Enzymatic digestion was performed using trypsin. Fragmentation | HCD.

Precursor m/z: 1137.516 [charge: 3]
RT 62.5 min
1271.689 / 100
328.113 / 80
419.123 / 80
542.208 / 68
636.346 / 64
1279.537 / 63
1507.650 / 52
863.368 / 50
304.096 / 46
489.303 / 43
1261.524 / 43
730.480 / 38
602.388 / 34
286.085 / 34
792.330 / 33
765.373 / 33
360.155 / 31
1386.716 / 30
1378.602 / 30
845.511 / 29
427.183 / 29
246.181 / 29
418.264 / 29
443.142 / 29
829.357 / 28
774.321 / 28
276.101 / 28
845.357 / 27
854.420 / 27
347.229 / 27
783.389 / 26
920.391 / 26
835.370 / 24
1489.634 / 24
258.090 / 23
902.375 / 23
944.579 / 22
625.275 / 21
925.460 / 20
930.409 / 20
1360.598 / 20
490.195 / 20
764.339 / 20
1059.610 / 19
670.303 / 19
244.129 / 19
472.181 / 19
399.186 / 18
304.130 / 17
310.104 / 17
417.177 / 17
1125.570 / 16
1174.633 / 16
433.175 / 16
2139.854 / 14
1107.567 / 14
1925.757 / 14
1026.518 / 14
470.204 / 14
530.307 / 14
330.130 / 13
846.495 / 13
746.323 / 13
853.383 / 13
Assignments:
ion	m/z
y2	246.181
y3	347.229
y4	418.264
y5	489.303
y6	602.388
y7	730.480
y8	845.511
y9	944.579
y10	1059.610
y10++	530.307
y11	1174.633
y12	1271.689
y12++	636.346
y13	1386.716
b7	792.330
b8	863.368
b9	920.391
b12	1279.537
b13	1378.602
b14	1507.650
b17	1925.757
b19	2139.854
b4-H2O	433.175
b5-H2O	490.195
b7-H2O	774.321
b8-H2O	845.357
b9-H2O	902.375
b12-H2O	1261.524
b13-H2O	1360.598
b14-H2O	1489.634
a7	764.339
a8	835.370
internal-DK	244.129
internal-EC[Propionamide]-CO	276.101
internal-EC[Propionamide]-H2O	286.085
internal-EC[Propionamide]	304.096
internal-DPD	328.113
internal-DVD	330.130
internal-PFD	360.155
internal-GPFD	417.177
internal-C[Propionamide]ED	419.123
internal-DVDP	427.183
internal-DPDD	443.142
internal-PDDVD	542.208
internal-PDDVDK	670.303
Sequence: EGYTGFHAGPFDVEC[Propionamide]EDVDPDDVDKLAATVK (prob. 70%); or anything else (prob. 30%)